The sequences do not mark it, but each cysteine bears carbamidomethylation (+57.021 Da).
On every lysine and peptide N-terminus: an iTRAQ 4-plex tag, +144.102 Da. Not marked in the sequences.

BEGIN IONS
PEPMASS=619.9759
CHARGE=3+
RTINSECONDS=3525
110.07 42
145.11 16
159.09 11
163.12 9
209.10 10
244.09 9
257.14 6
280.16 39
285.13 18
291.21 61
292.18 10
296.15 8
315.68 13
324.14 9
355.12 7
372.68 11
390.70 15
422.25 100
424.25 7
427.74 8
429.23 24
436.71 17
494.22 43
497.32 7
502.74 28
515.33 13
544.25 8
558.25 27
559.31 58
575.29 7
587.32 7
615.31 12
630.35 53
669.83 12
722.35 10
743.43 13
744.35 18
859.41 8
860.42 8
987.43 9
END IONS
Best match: FHWEQDQIAHMK
Confidence in the match: 0.99
Calculated monoisotopic mass: 1856.9236 Da; Matched intensity: 79%; Cleavages seen: 11 of 11; Species: Homo sapiens
What each peak is:
- H immonium, 110.07
- intact tag, 145.11
- W immonium, 159.09
- int(AH), 209.10
- int(QD), 244.09
- y3++, 280.16
- y1+, 291.21
- b1+, 292.18
- int(HW-CO), 296.15
- y4++, 315.68
- int(HW), 324.14
- b4++, 372.68
- y2+, 422.25
- y6-NH3++, 427.74
- b2+, 429.23
- b5++, 436.71
- b6++, 494.22
- b7++, 558.25
- y3+, 559.31
- a3+, 587.32
- b3+, 615.31
- y4+, 630.35
- y5+, 743.43
- b4+, 744.35
- b6+, 987.43

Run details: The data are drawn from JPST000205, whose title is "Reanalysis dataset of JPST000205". Species: Homo sapiens. iTRAQ 4-plex labelled peptides from HCT116 clones, SCX fractionation, reversed-phase LC-MS/MS on LTQ Orbitrap Velos with HCD (and CID) fragmentation. Digest: trypsin. Mass spectrometer: LTQ Orbitrap Velos.